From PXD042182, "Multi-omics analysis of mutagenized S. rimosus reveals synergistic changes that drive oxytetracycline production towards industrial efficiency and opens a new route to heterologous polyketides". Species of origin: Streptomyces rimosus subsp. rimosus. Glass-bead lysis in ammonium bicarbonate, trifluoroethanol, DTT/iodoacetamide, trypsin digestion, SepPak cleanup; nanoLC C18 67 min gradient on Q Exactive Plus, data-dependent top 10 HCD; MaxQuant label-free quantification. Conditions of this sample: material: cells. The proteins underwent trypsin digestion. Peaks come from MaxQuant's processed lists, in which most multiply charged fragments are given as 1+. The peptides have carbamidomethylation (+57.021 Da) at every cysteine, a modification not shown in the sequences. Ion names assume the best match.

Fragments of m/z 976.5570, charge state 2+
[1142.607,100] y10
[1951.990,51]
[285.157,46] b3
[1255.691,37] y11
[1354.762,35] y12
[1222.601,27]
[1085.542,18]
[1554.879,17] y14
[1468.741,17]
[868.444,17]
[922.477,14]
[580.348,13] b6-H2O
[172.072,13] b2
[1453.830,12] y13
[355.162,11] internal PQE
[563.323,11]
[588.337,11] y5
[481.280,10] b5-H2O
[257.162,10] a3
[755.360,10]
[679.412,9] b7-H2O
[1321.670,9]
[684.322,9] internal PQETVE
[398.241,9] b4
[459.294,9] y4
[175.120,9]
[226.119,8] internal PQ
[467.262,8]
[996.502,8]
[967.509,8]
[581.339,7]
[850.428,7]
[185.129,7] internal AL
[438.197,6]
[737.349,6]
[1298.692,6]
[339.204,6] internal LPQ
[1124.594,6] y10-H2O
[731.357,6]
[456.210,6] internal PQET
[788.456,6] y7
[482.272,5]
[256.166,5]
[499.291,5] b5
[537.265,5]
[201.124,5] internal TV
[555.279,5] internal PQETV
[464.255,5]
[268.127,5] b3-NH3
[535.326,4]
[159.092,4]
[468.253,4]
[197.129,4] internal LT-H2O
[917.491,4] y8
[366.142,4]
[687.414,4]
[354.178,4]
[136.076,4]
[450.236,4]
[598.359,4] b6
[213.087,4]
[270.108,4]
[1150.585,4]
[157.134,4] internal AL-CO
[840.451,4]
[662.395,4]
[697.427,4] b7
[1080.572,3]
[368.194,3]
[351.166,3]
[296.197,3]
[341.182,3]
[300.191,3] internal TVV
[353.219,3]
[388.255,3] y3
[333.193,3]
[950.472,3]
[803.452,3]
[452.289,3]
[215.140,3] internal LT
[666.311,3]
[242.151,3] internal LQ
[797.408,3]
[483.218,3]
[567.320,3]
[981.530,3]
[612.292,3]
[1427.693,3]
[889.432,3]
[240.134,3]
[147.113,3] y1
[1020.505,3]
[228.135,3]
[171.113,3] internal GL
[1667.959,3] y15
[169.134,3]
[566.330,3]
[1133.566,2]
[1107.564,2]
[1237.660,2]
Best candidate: NGLLTVVLPQETVEALQK 0.99
Mods: none; Formula: C87H150N22O28; Calculated monoisotopic mass: 1951.0990 Da; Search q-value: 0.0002; From protein: 3-isopropylmalate dehydratase small subunit (leuD2, A0ABY3YZF8); Species: Streptomyces rimosus; Stretches of unproven order: N1-G2, P9-Q10, T12-V13, L16-Q17